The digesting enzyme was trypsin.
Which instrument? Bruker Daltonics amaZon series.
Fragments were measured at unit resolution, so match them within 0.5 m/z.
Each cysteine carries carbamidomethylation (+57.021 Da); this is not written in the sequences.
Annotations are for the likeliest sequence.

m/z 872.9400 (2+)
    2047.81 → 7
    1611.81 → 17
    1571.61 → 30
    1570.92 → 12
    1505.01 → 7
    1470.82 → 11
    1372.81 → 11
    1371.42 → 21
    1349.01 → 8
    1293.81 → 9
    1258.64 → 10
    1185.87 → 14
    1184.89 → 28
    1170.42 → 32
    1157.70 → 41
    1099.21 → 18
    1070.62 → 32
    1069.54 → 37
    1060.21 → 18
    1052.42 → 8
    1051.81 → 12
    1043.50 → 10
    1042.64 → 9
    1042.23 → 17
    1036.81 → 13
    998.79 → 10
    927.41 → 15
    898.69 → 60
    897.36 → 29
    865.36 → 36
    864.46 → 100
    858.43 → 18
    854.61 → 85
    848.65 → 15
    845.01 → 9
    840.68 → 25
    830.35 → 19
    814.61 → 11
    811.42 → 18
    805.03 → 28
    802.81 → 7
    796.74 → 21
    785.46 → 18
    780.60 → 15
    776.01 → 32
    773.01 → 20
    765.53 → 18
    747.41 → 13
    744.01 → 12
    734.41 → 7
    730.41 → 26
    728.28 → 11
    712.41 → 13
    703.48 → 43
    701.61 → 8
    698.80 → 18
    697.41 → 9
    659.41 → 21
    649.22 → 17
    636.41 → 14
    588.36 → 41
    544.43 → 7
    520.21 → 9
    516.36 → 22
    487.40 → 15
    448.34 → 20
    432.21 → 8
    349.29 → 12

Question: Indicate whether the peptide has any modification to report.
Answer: No modifications to list.

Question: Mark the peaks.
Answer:
mz,ion
487.40,y4
588.36,y5 +T
703.48,y6 +D
840.68,y7 +H
897.36,y8 +G
998.79,y9 +T
1069.54,y10 +A
1184.89,y11 +D
349.29,b3 +SNF
448.34,b4 +V
747.41,b7 +IDA
848.65,b8 +T
1042.64,b10 +GH
1157.70,b11 +D
1258.64,b12 +T
1372.81,b13 +N
1570.92,b15 +VV
544.43,b5-NH3
659.41,b6-NH3
730.41,b7-NH3
1185.87,y11 isotope

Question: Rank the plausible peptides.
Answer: SNFVIDATGHDTNVVR
Match probability: 0.99
Competing matches: -

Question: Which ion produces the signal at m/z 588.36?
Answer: Assignment for m/z 588.36: y5, i.e. the last 5 residues (TNVVR), charge 1+.

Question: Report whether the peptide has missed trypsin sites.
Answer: The peptide contains none.

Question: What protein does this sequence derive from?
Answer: Thiamine thiazole synthase (thiG, A0A975GSP4), residues 161 to 176.